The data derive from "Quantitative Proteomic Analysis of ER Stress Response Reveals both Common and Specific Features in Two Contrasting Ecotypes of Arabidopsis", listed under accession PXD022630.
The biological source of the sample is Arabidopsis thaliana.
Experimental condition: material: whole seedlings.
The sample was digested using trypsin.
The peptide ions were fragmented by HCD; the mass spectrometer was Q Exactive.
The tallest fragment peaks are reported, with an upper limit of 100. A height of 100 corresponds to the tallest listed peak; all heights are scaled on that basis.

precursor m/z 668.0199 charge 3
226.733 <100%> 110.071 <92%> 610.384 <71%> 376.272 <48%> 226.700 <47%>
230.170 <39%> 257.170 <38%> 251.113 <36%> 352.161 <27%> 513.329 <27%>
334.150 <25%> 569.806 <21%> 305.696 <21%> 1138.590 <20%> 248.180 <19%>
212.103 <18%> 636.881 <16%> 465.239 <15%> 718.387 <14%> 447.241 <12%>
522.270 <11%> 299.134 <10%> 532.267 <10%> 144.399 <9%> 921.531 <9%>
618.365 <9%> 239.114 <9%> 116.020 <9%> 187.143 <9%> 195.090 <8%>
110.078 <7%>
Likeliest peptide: [+42.0106]-AHTLGLTQPNSTEPHK[+229.1629]
Certainty: 99%
Modified residues: acetylation on the N-terminus and a TMT 6/10/11-plex tag on K16
Formula: C84[13C]4H141N24[15N]O28
Theoretical neutral mass: 2001.0482 Da
Error: -5.2 ppm
Matched intensity: 69%
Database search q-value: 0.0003
Measured neutral mass: 2001.038 Da
Residues whose order the peaks leave open: A1-H2, L6-Q8, P9-E13
Identified fragments: imm H (110.071), y3 (610.384), y1 (376.272), whole tag (230.170), y2(2+) (257.170), b2 (251.113), b3 (352.161), y2 (513.329), b3-H2O (334.150), y8(2+) (569.806), y3(2+) (305.696), y8 (1138.590), internal-PN (212.103), b4 (465.239), b7-H2O (718.387), b4-H2O (447.241), b5 (522.270), internal-PNS (299.134), internal-HT (239.114)